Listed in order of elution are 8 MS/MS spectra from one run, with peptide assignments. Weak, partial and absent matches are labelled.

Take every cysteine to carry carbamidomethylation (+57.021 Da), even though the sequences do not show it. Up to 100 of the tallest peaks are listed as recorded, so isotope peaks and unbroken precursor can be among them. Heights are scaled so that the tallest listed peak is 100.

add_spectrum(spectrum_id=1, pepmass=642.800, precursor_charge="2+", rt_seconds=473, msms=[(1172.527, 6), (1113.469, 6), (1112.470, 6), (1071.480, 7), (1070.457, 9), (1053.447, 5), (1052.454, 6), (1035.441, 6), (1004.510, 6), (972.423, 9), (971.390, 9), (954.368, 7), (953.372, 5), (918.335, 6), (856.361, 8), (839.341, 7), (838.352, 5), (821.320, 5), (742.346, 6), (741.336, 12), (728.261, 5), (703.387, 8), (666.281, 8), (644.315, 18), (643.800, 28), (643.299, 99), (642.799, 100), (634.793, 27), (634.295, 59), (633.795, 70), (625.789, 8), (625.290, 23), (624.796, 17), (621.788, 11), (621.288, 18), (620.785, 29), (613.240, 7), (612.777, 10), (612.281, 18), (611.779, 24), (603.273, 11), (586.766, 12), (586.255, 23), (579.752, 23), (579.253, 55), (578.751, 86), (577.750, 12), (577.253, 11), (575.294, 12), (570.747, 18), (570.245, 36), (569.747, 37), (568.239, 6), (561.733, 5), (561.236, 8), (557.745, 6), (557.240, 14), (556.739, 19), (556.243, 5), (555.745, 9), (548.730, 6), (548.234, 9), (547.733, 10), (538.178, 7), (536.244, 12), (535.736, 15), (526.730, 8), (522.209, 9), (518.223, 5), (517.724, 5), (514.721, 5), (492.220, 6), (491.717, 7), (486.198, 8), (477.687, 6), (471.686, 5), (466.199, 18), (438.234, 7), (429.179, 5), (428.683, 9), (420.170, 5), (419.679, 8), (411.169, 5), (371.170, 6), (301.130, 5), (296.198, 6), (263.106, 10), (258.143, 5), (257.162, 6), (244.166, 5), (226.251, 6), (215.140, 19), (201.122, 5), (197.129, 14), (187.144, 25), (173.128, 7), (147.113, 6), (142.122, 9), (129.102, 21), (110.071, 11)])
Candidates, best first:
1. ITVDDKHYQK plus a calcium ion in place of two protons (+37.947 Da), site not determined: 90%
Organism: Bos taurus
Interpreted peaks: 642.80 precursor 2+ | 643.30 precursor 2+ M+1 | 633.80 precursor-H2O 2+ | 634.30 precursor-H2O 2+ M+1 | 569.75 b9 2+ | 570.25 b9 2+ M+1 | 643.80 precursor 2+ M+2 | 634.79 precursor-H2O 2+ M+2 | 187.14 a2 | 586.26 y9 2+ | 129.10 y1-H2O | 215.14 b2 | 570.75 b9 2+ M+2 | 535.74 y8 2+ | 197.13 b2-H2O | 575.29 y4 | 577.75 y9-NH3 2+ | 110.07 imm(H) | 577.25 y9-H2O 2+ | 971.39 y7 | 428.68 y6 2+ | 1070.46 y8 | 856.36 y6 | 703.39 y5 | 526.73 y8-H2O 2+ | 486.20 y7 2+ | 419.68 y6-H2O 2+ | 561.24 b9-NH3 2+ | 173.13 internal-TV-CO | 839.34 y6-NH3 | 438.23 y3 | 954.37 y7-NH3 | 1052.45 y8-H2O | 477.69 y7-NH3 2+ | 257.16 y2-H2O | 147.11 y1 | 296.20 b3-H2O | 420.17 y6-NH3 2+ | 953.37 y7-H2O | 258.14 y2-NH3 | 561.73 b9-NH3 2+ M+1 | 838.35 y6-H2O | 301.13 internal-HY | 201.12 internal-TV

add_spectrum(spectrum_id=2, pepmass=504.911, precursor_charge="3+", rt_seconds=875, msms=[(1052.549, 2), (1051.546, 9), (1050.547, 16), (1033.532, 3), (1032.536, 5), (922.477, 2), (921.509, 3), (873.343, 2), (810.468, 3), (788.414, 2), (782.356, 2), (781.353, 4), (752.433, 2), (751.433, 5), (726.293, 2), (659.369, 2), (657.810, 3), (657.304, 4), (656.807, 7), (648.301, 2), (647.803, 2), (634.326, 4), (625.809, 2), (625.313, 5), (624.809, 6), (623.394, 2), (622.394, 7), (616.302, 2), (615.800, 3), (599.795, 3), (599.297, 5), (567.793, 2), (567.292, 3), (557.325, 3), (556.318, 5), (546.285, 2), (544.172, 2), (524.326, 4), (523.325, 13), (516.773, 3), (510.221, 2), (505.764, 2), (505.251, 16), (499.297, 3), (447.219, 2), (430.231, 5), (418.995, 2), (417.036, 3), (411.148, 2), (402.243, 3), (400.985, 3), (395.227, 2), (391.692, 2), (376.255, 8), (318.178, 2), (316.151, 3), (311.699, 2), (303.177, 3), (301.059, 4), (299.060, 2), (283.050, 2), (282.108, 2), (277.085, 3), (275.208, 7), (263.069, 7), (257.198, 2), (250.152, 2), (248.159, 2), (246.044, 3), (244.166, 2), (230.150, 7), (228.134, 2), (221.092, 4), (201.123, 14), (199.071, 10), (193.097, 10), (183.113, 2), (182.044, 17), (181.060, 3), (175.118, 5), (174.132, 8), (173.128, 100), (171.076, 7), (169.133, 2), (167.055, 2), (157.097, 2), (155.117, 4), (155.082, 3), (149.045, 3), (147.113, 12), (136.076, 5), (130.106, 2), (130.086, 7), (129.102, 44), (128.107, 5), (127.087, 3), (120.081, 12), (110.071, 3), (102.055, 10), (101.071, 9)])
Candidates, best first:
1. TVDM(ox)ES(-h2o)TEVFTKK: 55%
2. TVDM(ox)E(-h2o)STEVFTKK: 25%
3. TVDM(ox)EST(-h2o)EVFTKK: 10%
The doubt is over which residue is modified.
Organism: Bos taurus
Interpreted peaks (first sequence): 173.13 a2 | 129.10 y1-H2O | 1050.55 y9 | 201.12 b2 | 523.33 y4 | 147.11 y1 | 120.08 imm(F) | 102.06 imm(E) | 199.07 internal-ES(-h2o) | 1051.55 y9 M+1 | 174.13 a2 M+1 | 376.26 y3 | 263.07 internal-DM(ox) | 275.21 y2 | 130.09 y1-NH3 | 171.08 internal-S(-h2o)T | 230.15 internal-TK | 656.81 y11 2+ | 622.39 y5 | 624.81 y11-CH4SO 2+ | 599.30 y10 2+ | 625.31 y11-CH4SO 2+ M+1 | 1032.54 y9-H2O | 751.43 y6 | 524.33 y4 M+1 | 657.30 y11 2+ M+1 | 516.77 y9-H2O 2+ | 921.51 y8 | 181.06 internal-ES(-h2o)-H2O | 567.29 y10-CH4SO 2+ | 316.15 b3 | 1033.53 y9-H2O M+1 | 277.09 internal-M(ox)E | 599.80 y10 2+ M+1 | 657.81 y11 2+ M+2 | 1052.55 y9 M+2 | 648.30 y11-NH3 2+ | 183.11 b2-H2O | 625.81 y11-CH4SO 2+ M+2 | 130.11 y1-H2O M+1 | 752.43 y6 M+1 | 567.79 y10-CH4SO 2+ M+1 | 647.80 y11-H2O 2+ | 311.70 y5 2+ | 623.39 y5 M+1 | 257.20 y2-H2O

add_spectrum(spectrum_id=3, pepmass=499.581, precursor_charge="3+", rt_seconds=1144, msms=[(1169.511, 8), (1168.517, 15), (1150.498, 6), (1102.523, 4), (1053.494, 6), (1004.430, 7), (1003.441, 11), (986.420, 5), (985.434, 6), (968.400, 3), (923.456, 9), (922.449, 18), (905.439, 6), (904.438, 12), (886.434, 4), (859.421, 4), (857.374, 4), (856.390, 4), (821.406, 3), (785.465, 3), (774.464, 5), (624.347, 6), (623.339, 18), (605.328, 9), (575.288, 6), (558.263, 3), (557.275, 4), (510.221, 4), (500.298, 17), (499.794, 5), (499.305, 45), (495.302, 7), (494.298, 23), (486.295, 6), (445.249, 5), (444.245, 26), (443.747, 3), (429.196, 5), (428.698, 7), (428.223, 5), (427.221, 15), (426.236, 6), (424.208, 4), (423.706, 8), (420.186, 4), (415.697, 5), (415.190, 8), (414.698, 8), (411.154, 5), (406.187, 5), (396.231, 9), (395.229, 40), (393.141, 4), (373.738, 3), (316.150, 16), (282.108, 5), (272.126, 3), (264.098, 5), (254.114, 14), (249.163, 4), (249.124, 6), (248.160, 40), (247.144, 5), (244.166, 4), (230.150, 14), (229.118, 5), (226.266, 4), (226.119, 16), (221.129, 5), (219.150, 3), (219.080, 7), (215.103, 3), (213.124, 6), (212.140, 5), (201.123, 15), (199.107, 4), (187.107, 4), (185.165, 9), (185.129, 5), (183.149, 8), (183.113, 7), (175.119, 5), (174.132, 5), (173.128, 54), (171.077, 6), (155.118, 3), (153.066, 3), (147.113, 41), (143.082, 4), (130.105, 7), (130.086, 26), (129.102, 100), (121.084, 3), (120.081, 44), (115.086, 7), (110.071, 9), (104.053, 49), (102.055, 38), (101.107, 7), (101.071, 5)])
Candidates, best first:
1. KTVDMES(-h2o)TEVFTK: 35%
2. KTVDMEST(-h2o)EVFTK: 30%
3. KTVDME(-h2o)STEVFTK: 25%
The doubt is over which residue is modified.
Organism: Bos taurus
Interpreted peaks (first sequence): 129.10 y1-H2O | 173.13 internal-TV-CO | 104.05 imm(M) | 120.08 imm(F) | 147.11 y1 | 248.16 y2 | 395.23 y3 | 102.06 imm(E) | 130.09 y1-NH3 | 444.25 b4 | 494.30 y4 | 623.34 y5 | 922.45 y8 | 316.15 internal-TVD | 1168.52 y10 | 427.22 b4-NH3 | 201.12 internal-TV | 230.15 b2 | 904.44 y8-H2O | 1003.44 b9 | 923.46 y8 M+1 | 605.33 y5-H2O | 396.23 y3 M+1 | 1169.51 y10 M+1 | 183.11 internal-TV-H2O | 495.30 y4 M+1 | 428.70 b8-H2O 2+ | 130.11 y1-H2O M+1 | 101.11 a1 | 575.29 b5 | 985.43 b9-H2O | 426.24 b4-H2O | 1053.49 y9 | 624.35 y5 M+1 | 1150.50 y10-H2O | 905.44 y8-H2O M+1 | 171.08 internal-S(-h2o)T | 249.12 internal-FT | 213.12 b2-NH3 | 221.13 internal-FT-CO | 428.22 b4-NH3 M+1 | 986.42 b9-NH3 | 229.12 internal-EV | 247.14 internal-VF | 212.14 b2-H2O | 445.25 b4 M+1 | 429.20 b8-H2O 2+ M+1 | 174.13 internal-TV-CO M+1 | 143.08 internal-S(-h2o)T-CO | 249.16 y2 M+1 | 856.39 b8-H2O | 857.37 b8-NH3 | 557.28 b5-H2O | 187.11 internal-VD-CO | 219.15 internal-VF-CO | 558.26 b5-NH3 | 121.08 imm(F) M+1 | 215.10 internal-VD | 153.07 internal-S(-h2o)T-H2O

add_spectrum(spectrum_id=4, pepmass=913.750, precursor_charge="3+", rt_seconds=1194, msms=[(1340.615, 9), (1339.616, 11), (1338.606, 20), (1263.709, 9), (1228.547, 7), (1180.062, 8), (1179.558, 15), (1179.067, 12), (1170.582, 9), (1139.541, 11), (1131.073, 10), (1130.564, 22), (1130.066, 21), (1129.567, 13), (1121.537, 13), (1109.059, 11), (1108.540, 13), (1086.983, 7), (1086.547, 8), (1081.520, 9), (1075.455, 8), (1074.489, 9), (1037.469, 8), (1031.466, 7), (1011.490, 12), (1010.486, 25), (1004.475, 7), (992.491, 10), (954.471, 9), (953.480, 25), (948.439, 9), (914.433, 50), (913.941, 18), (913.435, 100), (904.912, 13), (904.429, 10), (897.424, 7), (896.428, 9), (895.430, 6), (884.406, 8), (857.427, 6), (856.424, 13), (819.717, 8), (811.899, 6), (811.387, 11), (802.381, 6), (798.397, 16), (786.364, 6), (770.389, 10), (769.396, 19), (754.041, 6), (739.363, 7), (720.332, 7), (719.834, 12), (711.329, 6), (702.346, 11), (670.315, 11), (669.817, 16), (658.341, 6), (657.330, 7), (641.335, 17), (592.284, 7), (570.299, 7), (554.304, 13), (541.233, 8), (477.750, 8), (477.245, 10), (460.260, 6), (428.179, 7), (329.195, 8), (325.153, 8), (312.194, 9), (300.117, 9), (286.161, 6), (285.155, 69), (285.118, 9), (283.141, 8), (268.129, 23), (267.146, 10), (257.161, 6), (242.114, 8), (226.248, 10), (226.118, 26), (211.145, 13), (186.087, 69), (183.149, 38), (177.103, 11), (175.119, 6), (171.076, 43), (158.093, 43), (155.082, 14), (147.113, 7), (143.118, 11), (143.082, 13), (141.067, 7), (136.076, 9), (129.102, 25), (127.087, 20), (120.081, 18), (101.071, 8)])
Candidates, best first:
1. GFSGLQGPPGPPGS(ph)PGEQGPSGASGPAGPR selected as M+2: 60%
2. GFS(ph)GLQGPPGPPGSPGEQGPSGASGPAGPR selected as M+2: 20%
3. GFS(ph)GLQGPPGPPGSPGEQ(deam)GPSGASGPAGPR selected as M+1: 5%
Organism: Homo sapiens
Interpreted peaks (first sequence): 158.09 y1-NH3 | 226.12 internal-GPA | 953.48 y11 | 769.40 y9 | 120.08 imm(F) | 641.34 y7 | 554.30 y6 | 1121.54 y13-NH3 | 856.42 y10 | 177.10 a2 | 477.25 y11 2+ | 992.49 y12-H2O | 1074.49 y24 2+ | 948.44 y22-H3PO4 2+ | 101.07 imm(Q) | 242.11 internal-GPS | 283.14 internal-QGP | 329.20 y3 | 477.75 y11 2+ M+1 | 857.43 y10 M+1 | 175.12 y1

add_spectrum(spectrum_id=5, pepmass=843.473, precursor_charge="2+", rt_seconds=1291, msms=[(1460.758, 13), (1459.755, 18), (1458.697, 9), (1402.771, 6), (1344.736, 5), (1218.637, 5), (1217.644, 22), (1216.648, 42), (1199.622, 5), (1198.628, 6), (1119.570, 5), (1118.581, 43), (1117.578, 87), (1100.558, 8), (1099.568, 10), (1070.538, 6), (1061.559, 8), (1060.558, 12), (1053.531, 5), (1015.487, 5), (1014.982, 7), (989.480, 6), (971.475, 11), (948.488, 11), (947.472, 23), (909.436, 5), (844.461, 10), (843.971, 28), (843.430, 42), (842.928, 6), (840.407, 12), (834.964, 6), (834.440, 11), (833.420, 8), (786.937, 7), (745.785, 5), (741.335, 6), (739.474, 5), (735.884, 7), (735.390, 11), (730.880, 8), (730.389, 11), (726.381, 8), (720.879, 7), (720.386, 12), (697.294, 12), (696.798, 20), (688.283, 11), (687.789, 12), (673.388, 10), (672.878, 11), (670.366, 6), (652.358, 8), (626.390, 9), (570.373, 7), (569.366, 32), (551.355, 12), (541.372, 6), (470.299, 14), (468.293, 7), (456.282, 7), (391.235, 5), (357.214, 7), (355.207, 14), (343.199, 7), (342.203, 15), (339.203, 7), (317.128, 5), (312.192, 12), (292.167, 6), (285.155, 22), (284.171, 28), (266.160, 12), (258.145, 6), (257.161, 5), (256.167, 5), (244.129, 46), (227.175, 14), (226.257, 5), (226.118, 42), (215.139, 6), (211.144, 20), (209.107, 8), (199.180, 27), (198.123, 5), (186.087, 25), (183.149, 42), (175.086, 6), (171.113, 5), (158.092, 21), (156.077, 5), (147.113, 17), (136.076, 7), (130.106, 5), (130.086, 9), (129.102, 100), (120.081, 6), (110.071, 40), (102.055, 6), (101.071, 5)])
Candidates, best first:
1. ILDKVGINYW(ox)LAHK: 90%
Elemental formula: C80H124N20O20; Organism: Bos taurus
Interpreted peaks: 129.10 y1-H2O | 1117.58 y9 | 244.13 internal-DK | 1118.58 y9 M+1 | 1216.65 y10 | 110.07 imm(H) | 569.37 b5 | 284.17 y2 | 199.18 a2 | 947.47 y7 | 285.16 internal-GIN | 1217.64 y10 M+1 | 1459.76 y12 | 147.11 y1 | 342.20 b3 | 355.21 y3 | 227.18 b2 | 470.30 b4 | 1460.76 y12 M+1 | 1060.56 y8 | 266.16 y2-H2O | 551.36 b5-H2O | 730.39 y12 2+ | 672.88 y11 2+ | 130.09 y1-NH3 | 626.39 b6 | 1100.56 y9-NH3 | 1061.56 y8 M+1 | 833.42 y6 | 136.08 imm(Y) | 456.28 internal-LDKV | 357.21 internal-LDK | 570.37 b5 M+1 | 343.20 internal-DKV | 786.94 y13 2+ | 468.29 y4 | 1402.77 b12 | 834.96 precursor-NH3 2+ | 670.37 y5 | 541.37 a5 | 130.11 y1-H2O M+1 | 739.47 b7 | 1344.74 y11 | 171.11 internal-GI

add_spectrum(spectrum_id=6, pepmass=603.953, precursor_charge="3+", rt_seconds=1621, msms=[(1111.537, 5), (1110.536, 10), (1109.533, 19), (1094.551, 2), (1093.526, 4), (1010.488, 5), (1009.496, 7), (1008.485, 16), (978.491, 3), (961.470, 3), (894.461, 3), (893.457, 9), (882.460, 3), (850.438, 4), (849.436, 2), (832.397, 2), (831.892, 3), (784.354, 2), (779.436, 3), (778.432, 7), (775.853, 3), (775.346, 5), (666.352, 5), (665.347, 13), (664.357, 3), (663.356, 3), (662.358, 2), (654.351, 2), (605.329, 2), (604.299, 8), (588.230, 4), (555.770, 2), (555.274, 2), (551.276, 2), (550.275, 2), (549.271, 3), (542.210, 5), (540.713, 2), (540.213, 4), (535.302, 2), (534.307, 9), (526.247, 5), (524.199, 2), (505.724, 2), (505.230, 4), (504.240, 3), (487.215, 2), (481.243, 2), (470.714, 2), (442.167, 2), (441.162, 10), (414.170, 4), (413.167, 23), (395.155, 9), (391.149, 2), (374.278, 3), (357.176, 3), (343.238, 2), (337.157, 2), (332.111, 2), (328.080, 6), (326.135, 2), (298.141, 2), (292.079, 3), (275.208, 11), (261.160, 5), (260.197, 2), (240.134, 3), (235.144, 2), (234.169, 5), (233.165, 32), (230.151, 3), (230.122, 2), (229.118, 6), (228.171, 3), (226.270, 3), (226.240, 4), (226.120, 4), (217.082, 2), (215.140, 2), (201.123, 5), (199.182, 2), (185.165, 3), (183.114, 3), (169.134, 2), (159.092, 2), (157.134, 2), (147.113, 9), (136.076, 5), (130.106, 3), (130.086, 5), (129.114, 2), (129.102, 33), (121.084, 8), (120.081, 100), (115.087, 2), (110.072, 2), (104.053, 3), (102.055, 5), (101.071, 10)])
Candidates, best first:
1. FLD(-h2o)DDLTDDIMCVKK: 30%
2. FLDD(-h2o)DLTDDIMCVKK: 30%
3. FLDDD(-h2o)LTDDIMCVKK: 30%
The doubt is over which residue is modified.
Organism: Bos taurus
Interpreted peaks (first sequence): 120.08 imm(F) | 129.10 y1-H2O | 233.17 a2 | 1109.53 y9 | 1008.49 y8 | 665.35 y5 | 275.21 y2 | 1110.54 y9 M+1 | 441.16 internal-LD(-h2o)DD | 893.46 y7 | 534.31 y4 | 147.11 y1 | 121.08 imm(F) M+1 | 1009.50 y8 M+1 | 778.43 y6 | 229.12 internal-DL | 328.08 internal-D(-h2o)DD | 201.12 internal-DL-CO | 775.35 y13 2+ | 130.09 y1-NH3 | 1111.54 y9 M+2 | 234.17 a2 M+1 | 666.35 y5 M+1 | 261.16 b2 | 588.23 b5 | 779.44 y6 M+1 | 894.46 y7 M+1 | 292.08 internal-MC | 374.28 y3 | 104.05 imm(M) | 228.17 internal-VK | 831.89 y14 2+ | 775.85 y13 2+ M+1 | 130.11 y1-H2O M+1 | 332.11 internal-TDD | 832.40 y14 2+ M+1 | 326.14 internal-LD(-h2o)D | 215.14 internal-LT | 784.35 b7-H2O | 391.15 internal-MCV | 442.17 internal-LD(-h2o)DD M+1 | 217.08 internal-TD | 230.12 internal-DL M+1 | 555.27 y9 2+

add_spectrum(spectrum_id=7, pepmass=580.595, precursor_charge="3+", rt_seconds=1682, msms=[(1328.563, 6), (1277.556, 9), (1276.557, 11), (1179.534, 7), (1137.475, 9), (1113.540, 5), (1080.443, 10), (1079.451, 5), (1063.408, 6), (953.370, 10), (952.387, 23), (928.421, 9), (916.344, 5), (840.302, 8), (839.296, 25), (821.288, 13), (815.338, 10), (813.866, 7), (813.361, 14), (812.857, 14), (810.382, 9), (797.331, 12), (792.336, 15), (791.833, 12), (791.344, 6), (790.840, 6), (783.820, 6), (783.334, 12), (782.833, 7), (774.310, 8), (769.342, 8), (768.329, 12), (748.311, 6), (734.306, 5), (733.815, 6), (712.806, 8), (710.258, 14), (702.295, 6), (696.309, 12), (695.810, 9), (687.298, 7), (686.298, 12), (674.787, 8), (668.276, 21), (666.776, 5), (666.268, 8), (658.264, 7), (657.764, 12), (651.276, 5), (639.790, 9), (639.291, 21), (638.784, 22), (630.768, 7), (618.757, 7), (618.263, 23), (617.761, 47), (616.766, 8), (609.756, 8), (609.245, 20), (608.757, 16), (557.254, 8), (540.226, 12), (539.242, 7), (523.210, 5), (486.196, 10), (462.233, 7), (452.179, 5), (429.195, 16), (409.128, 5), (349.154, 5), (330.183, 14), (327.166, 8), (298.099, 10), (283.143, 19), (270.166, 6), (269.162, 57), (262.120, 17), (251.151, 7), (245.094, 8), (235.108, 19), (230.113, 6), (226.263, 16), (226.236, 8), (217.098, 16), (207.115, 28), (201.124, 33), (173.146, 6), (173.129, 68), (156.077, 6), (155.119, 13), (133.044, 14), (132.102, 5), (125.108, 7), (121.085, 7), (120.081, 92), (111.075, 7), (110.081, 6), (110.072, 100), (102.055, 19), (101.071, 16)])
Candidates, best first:
1. LSFNPTQLEEQCHI, carrying an aluminium ion in place of three protons (+23.958 Da) at an undetermined site: 90%
Organism: Bos taurus
Interpreted peaks: 110.07 imm(H) | 120.08 imm(F) | 173.13 a2 | 269.16 y2 | 201.12 b2 | 207.12 internal-SF-CO | 839.30 y6 | 952.39 y7 | 102.06 imm(E) | 235.11 internal-SF | 262.12 internal-FN | 429.20 y3 | 101.07 imm(Q) | 217.10 internal-SF-H2O | 330.18 b3-H2O | 133.04 imm(C(cam)) | 710.26 y5 | 821.29 y6-H2O | 540.23 y4-NH3 | 1080.44 y8 | 298.10 internal-CH | 840.30 y6 M+1 | 327.17 internal-PTQ | 557.25 y4 | 251.15 y2-H2O | 462.23 b4 | 630.77 y10-H2O 2+ | 121.09 imm(F) M+1 | 539.24 y4-H2O | 111.08 imm(H) M+1 | 230.11 internal-TQ | 270.17 y2 M+1 | 1063.41 y8-NH3 | 349.15 internal-SFN | 132.10 y1

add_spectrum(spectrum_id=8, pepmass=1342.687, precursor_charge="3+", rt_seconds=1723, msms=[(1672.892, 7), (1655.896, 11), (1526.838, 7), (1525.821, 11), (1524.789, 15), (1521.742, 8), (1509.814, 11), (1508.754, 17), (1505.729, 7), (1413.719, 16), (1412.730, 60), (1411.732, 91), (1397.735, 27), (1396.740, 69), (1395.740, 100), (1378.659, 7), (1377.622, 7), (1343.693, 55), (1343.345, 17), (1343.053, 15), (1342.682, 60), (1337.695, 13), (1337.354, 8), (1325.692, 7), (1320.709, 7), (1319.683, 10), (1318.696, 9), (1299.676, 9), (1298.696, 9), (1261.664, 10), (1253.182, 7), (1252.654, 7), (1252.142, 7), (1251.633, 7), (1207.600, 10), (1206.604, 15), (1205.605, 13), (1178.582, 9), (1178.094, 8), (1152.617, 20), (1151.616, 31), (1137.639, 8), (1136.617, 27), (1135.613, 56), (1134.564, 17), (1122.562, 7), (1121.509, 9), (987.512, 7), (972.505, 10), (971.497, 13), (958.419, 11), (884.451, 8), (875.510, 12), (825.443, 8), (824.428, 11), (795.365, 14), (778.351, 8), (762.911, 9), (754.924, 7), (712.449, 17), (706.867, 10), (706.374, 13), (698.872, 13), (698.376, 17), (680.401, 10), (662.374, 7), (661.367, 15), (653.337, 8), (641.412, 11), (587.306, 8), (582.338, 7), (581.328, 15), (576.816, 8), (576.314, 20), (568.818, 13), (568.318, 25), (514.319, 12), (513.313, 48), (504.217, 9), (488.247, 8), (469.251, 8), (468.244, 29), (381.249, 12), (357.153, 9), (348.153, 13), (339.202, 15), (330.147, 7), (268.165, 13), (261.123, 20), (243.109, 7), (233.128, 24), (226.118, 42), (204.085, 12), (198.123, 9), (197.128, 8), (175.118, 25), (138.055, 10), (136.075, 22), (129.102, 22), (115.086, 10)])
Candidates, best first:
1. YPSYGLNYYQQKPVALINNQFLP(ox)YPYYAKPAAVR: 30%
2. YPSYGLNYYQQKPVALINNQFLPYP(ox)YYAKPAAVR: 20%
3. YPSYGLNYYQQKP(ox)VALINNQFLPYPYYAKPAAVR: 20%
4. something unlisted: 30%
The doubt is over which residue is modified.
Interpreted peaks (first sequence): 1411.73 y12 | 1412.73 y12 M+1 | 1135.61 y10 | 513.31 y5 | 1136.62 y10 M+1 | 568.32 y10 2+ | 175.12 y1 | 233.13 a2 | 136.08 imm(Y) | 261.12 b2 | 712.45 y7 | 339.20 internal-PAAV | 795.37 b7 | 268.17 internal-PVA | 706.37 y12 2+ | 348.15 b3 | 568.82 y10 2+ M+1 | 381.25 internal-PVAL | 875.51 y8 | 514.32 y5 M+1 | 641.41 y6 | 958.42 b8 | 1299.68 b22-NH3 2+ | 357.15 internal-NNQ | 1298.70 y11 | 762.91 y13 2+ | 1121.51 b9 | 778.35 b7-NH3 | 1251.63 b21 2+ | 330.15 b3-H2O | 243.11 b2-H2O | 1252.65 b21 2+ M+2 | 1505.73 b12 | 1377.62 b11 | 1252.14 b21 2+ M+1

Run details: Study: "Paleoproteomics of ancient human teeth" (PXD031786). Sample organism: Homo sapiens. Conditions of this sample: material: ancient tooth. Protease for the digest: trypsin. Measurements were performed with Orbitrap Exploris 480 as the instrument.